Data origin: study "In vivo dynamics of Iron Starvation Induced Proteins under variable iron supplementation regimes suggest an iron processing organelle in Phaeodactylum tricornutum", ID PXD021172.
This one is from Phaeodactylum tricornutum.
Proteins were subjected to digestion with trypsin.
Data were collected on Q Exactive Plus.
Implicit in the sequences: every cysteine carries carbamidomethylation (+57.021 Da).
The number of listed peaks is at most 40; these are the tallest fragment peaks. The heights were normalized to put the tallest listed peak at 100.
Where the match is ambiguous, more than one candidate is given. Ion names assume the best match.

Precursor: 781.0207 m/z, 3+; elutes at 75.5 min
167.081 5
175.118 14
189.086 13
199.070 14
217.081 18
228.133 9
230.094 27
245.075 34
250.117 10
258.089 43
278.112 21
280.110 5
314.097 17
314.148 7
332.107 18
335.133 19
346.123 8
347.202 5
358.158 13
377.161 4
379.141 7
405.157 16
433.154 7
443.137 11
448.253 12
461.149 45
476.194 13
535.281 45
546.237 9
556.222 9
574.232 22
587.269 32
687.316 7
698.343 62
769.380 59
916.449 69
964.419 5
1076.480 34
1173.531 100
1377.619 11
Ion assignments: 175.12 [y1 +R], 347.20 [y3 +TA], 448.25 [y4 +T], 535.28 [y5 +S], 698.34 [y6 +Y], 769.38 [y7 +A], 916.45 [y8 +F], 1076.48 [y9 +C], 1173.53 [y10 +P], 587.27 [y10 2+], 1377.62 [y12 +GF], 217.08 [b2 +DT], 332.11 [b3 +D], 461.15 [b4 +E], 574.23 [b5 +I], 687.32 [b6 +I], 964.42 [b8 +NY], 199.07 [b2-H2O], 314.10 [b3-H2O], 443.14 [b4-H2O], 556.22 [b5-H2O], 189.09 [a2], 433.15 [a4], 546.24 [a5], 228.13 [int(IN)], 230.09 [int(PC-CO)], 245.08 [int(DE)], 250.12 [int(NY-CO)], 258.09 [int(PC)], 278.11 [int(NY)], 335.13 [int(NYG)], 346.12 [int(TDE)], 358.16 [int(DEI)], 379.14 [int(CFA)], 405.16 [int(FPC)], 476.19 [int(PCFA)]
Possible sequences:
1. DTDEIINYGFPCFAYSTTAR - very high, 99%
Molecular formula: C104H149N25O35S
Calculated monoisotopic mass: 2340.0369 Da
Mass error: +1.5 ppm
Cleavages seen: 15 of 19
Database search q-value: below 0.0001
From protein: Demethylmenaquinone methyltransferase (PTTT1_LOCUS46377, A0A8J9T519)
Position in protein: 151-170
Protein's organism: Phaeodactylum tricornutum
Measured neutral mass: 2340.040 Da